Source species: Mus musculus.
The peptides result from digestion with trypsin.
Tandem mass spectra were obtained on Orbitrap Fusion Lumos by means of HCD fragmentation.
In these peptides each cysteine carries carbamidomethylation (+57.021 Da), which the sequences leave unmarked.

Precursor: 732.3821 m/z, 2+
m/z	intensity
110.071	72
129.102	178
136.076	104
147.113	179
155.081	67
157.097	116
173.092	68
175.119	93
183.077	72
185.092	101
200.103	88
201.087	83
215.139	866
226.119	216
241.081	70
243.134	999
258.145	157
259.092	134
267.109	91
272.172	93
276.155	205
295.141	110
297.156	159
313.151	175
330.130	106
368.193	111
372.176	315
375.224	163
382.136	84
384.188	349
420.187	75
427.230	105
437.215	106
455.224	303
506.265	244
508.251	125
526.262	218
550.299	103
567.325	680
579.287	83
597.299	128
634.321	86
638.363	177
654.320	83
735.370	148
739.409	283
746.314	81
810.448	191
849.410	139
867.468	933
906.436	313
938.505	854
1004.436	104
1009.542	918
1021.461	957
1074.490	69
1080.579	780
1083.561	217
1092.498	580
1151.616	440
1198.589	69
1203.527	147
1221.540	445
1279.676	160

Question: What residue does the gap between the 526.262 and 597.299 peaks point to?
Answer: Difference 71.037, in line with alanine (A) (residue mass 71.037).

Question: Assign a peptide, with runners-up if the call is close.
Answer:
1. SPQAAAAGATAPPTPR 0.99

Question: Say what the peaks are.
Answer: 867.468 = y9, 1009.542 = y11, 938.505 = y10, 1080.579 = y12, 567.325 = y5, 1151.616 = y13, 384.188 = b4, 455.224 = b5, 739.409 = y7, 526.262 = b6, 226.119 = PQ internal, 810.448 = y8, 638.363 = y6, 313.151 = b3, 1279.676 = y14, 297.156 = PQA internal, 597.299 = b7, 508.251 = b6-H2O, 157.097 = a2, 368.193 = PQAA internal, 295.141 = b3-H2O, 437.215 = b5-H2O, 427.230 = a5, 550.299 = y5-NH3, 185.092 = b2, 175.119 = y1, 272.172 = y2, 200.103 = QA internal, 654.320 = b8, 579.287 = b7-H2O, 173.092 = AT internal, 155.081 = AT-H2O internal

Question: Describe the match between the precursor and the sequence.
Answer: Computed m/z 732.3837, giving -2.2 ppm error.

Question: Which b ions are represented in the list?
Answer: b2, b3, b4, b5, b6, b7 and b8.

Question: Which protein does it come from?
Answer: Vezatin (Vezt, Q3ZK22), residues 701 to 716.